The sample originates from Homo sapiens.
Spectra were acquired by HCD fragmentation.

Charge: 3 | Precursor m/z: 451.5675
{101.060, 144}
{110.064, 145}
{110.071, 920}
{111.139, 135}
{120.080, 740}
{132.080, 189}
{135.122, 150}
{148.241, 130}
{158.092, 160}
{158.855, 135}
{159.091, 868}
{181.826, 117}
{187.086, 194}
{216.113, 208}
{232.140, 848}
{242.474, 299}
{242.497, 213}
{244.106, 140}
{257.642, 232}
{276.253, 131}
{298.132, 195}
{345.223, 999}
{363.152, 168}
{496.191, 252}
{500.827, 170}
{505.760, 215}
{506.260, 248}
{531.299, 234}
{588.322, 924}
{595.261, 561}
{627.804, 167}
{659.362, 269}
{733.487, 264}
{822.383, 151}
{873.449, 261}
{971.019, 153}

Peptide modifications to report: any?
No.

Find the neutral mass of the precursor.
Using (m/z − 1.00728) × 3, the mass is 1351.681 Da.

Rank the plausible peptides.
1) VGWHDVAGWLGR (confidence 99%)

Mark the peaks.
[(110.071, "imm H"), (158.092, "y1-17"), (159.091, "imm W"), (216.113, "int. GW-28"), (232.140, "y2"), (244.106, "int. GW"), (257.642, "y4-17^2+"), (298.132, "b5^2+"), (345.223, "y3"), (496.191, "int. GWHD"), (505.760, "y9^2+"), (506.260, "y9^2+ iso1"), (531.299, "y4"), (588.322, "y5"), (595.261, "b5"), (659.362, "y6"), (822.383, "b8"), (873.449, "y8")]